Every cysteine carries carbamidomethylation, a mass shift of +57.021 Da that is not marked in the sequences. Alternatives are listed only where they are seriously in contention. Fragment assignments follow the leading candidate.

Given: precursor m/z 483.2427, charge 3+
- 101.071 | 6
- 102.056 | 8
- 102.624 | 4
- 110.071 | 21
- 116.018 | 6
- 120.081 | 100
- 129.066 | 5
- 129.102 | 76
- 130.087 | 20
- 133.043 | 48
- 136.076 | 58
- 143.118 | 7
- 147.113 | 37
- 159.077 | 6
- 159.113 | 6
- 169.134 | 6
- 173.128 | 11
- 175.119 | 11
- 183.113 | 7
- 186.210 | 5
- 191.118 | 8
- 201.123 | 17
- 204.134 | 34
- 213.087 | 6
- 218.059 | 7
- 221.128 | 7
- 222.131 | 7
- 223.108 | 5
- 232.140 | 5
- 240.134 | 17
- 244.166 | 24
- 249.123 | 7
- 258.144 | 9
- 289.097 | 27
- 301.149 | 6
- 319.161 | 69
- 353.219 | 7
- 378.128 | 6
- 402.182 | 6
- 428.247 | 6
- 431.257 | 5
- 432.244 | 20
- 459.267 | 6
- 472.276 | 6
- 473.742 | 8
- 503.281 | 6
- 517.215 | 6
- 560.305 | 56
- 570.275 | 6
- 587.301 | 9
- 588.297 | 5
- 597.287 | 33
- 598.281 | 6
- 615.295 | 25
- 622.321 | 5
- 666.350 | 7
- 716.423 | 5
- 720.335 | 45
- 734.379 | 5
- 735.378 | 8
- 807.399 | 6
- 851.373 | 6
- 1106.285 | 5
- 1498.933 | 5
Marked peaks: 147.113 [y(1) +K] | 204.134 [y(2) +G] | 319.161 [y(3) +N[Deamidated]] | 432.244 [y(4) +I] | 503.281 [y(5) +A] | 560.305 [y(6) +G] | 720.335 [y(7) +C] | 258.144 [b(2) +EK] | 615.295 [b(5) +EDL] | 129.102 [y(1)-H2O] | 130.087 [y(1)-NH3] | 301.149 [y(3)-H2O] | 240.134 [b(2)-H2O] | 597.287 [b(5)-H2O] | 102.056 [a(1)] | 587.301 [a(5)] | 289.097 [int CGA] | 402.182 [int LCGA] | 133.043 [immonium C(cam)]
Possible identities:
#1 EKEDLLCGAIN[Deamidated]GK | confident
Mods: deamidation on N11
Calculated monoisotopic mass: 1446.7024 Da
Explained intensity: 54%
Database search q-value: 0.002
Protein's organism: Mus musculus
Order taken from the database: E1-K2, E3-L5

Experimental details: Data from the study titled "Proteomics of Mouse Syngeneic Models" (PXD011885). Material from Mus musculus was analysed. Sample conditions: strain: 4T1; tumor type: breast cancer; extract: membrane-enriched fraction. Digestion protease: trypsin. The fragmentation method was HCD, and the measurements were made on Q Exactive.